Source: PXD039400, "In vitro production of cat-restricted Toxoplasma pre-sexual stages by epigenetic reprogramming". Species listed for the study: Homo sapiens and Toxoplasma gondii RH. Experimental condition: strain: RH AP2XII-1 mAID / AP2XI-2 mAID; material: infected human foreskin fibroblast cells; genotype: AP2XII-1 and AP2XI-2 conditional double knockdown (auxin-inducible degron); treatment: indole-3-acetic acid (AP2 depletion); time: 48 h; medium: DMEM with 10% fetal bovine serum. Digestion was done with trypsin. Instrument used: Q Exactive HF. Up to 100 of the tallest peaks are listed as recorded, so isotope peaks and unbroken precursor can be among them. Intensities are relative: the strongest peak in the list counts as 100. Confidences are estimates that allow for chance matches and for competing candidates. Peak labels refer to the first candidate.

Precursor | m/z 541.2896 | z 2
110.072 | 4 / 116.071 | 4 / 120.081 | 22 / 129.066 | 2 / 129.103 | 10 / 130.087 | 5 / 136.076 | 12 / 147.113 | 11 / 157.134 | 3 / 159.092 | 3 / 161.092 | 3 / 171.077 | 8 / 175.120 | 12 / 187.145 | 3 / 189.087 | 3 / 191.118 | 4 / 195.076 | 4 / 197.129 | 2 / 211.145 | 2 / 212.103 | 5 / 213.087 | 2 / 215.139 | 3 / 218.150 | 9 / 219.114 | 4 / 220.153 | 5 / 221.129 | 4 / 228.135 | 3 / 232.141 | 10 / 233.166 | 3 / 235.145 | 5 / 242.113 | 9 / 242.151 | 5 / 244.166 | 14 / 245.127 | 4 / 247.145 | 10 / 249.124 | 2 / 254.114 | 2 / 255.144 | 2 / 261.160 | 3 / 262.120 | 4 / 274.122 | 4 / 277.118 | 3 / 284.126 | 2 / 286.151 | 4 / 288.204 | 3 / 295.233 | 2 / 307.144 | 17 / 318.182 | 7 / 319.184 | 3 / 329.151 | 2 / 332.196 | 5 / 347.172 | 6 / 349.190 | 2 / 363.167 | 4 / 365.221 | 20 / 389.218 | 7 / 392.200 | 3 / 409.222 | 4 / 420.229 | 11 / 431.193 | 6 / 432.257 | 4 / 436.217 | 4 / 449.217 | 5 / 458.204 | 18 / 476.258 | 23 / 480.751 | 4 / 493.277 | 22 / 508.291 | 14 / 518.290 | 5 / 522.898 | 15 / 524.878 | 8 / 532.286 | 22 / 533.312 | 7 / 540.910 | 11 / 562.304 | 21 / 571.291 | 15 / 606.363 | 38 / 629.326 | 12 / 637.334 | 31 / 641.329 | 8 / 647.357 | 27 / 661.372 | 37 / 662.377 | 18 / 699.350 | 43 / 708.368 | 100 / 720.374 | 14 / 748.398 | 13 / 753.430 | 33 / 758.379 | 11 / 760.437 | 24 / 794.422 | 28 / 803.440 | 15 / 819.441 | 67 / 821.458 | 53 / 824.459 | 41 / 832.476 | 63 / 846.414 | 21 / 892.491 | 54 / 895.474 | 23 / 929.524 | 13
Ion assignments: y1 +K (147.113) | y2 +A (218.150) | y3 +F (365.221) | y4 +Q (493.277) | y4++ (247.145) | y5 +I (606.363) | y6 +F (753.430) | y7 +A (824.459) | b3 +QEA (329.151) | y1-H2O (129.103) | y1-NH3 (130.087) | y4-NH3 (476.258) | b4-H2O (458.204) | b5-H2O (571.291) | b6-H2O (699.350) | b7-H2O (846.414) | parent-H2O++ (532.286) | AFI internal (332.196) | QFA internal (347.172) | FIQ internal (389.218) | Imm-F (120.081)
ID: QEAFIQFAK, probability 99%
PTMs: none | Calculated mass: 1080.5604 Da | Error: +3.9 ppm | Intensity explained: 29% | Cleavages seen: 7 of 8 | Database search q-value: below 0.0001 | Protein: Uncharacterized protein (BN1205_024160, B6KJK9) | Organism: Toxoplasma gondii | Precursor neutral mass: 1080.565 Da | Order not shown by the fragments: Q1-E2
Likely co-fragmented peptide: STTFNLLC[Carbamidomethyl]K/2 at m/z 542.28, with b2 (189.087) | y2 (307.144) | y3 (420.229) | y4 (533.312) | y5 (647.357) | y6 (794.422) | y7 (895.474)